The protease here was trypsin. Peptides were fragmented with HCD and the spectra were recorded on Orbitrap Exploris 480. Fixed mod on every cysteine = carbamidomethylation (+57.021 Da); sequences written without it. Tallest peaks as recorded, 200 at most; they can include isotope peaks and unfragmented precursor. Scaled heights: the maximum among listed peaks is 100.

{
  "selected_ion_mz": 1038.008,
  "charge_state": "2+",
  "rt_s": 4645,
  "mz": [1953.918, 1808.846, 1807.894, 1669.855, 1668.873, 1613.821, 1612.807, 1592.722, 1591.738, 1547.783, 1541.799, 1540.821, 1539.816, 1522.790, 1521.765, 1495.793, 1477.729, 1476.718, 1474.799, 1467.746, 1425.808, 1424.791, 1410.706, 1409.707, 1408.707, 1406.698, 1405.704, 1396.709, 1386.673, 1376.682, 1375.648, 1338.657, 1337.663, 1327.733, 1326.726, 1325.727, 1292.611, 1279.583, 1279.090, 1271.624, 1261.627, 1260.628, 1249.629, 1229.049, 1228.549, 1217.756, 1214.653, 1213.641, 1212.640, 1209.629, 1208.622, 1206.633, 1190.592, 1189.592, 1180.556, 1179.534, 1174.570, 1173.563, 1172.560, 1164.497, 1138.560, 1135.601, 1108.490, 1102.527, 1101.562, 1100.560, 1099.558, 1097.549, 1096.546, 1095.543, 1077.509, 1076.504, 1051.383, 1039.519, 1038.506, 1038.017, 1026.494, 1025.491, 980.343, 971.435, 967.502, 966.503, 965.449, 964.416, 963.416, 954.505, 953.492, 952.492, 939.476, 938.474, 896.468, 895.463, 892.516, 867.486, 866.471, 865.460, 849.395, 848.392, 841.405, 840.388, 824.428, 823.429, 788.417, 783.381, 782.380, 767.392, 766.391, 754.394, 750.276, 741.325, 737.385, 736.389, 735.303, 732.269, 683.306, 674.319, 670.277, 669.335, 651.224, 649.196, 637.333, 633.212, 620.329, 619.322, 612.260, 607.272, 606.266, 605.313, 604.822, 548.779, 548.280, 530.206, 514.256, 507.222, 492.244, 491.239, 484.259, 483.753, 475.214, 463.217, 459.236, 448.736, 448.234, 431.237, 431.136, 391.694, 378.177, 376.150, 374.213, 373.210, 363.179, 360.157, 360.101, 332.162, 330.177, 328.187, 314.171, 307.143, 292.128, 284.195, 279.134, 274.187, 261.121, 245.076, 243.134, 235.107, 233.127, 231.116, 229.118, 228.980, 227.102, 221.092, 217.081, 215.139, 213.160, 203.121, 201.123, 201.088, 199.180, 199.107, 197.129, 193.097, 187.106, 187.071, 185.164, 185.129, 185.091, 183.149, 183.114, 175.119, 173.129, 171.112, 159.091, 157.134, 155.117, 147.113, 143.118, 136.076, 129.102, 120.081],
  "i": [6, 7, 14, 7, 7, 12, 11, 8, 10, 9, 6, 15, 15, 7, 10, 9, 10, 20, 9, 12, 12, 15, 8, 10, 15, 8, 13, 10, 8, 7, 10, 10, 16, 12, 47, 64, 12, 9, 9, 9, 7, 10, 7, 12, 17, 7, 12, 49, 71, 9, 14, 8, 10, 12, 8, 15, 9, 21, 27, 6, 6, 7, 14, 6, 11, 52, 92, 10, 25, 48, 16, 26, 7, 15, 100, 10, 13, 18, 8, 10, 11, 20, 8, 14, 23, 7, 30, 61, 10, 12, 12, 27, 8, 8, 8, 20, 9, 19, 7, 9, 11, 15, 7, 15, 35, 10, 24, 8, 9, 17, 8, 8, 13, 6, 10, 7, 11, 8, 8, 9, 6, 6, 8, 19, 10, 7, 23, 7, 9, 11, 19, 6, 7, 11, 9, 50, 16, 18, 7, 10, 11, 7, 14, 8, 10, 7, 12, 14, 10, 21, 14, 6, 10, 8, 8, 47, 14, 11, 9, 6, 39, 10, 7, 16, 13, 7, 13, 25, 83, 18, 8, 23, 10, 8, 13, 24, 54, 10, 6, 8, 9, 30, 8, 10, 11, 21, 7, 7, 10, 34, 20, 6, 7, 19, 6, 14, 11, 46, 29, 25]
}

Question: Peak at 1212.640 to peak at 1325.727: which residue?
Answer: Gap 113.087: leucine or isoleucine (L/I), residue mass 113.084.

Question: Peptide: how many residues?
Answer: 18 residues.

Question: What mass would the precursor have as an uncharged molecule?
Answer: With 1.00728 as the proton mass, (m/z − 1.00728) × 2 = 2074.001 Da.

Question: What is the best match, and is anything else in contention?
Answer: GYADEDVLLFSVFRPSPY [0.99]

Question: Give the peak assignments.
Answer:
- F immonium, 120.081
- Y immonium, 136.076
- a2, 193.097
- b2, 221.092
- y2-18, 261.121
- y2, 279.134
- b3, 292.128
- int. DVL, 328.187
- int. DED, 360.101
- y4, 463.217
- y5, 619.322
- y5 iso1, 620.329
- b6-18, 633.212
- b6, 651.224
- y6, 766.391
- y6 iso1, 767.392
- y7, 865.460
- y7 iso1, 866.471
- b17-18(2+), 938.474
- y8, 952.492
- y8 iso1, 953.492
- precursor(2+), 1038.017
- y9, 1099.558
- y9 iso1, 1100.560
- y9 iso2, 1101.562
- y10, 1212.640
- y10 iso1, 1213.641
- y10 iso2, 1214.653
- y11, 1325.727
- y11 iso1, 1326.726
- y11 iso2, 1327.733
- y12, 1424.791
- y13-17, 1522.790
- y13, 1539.816
- y13 iso1, 1540.821
- b14, 1612.807
- b14 iso1, 1613.821
- y14, 1668.873

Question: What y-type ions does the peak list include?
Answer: y2, y4, y5, y6, y7, y8, y9, y10, y11, y12, y13 and y14.

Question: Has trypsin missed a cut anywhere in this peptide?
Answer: It has none.

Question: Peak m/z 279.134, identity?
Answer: m/z 279.134 is due to y2, that is, the last 2 residues (PY), charge 1+.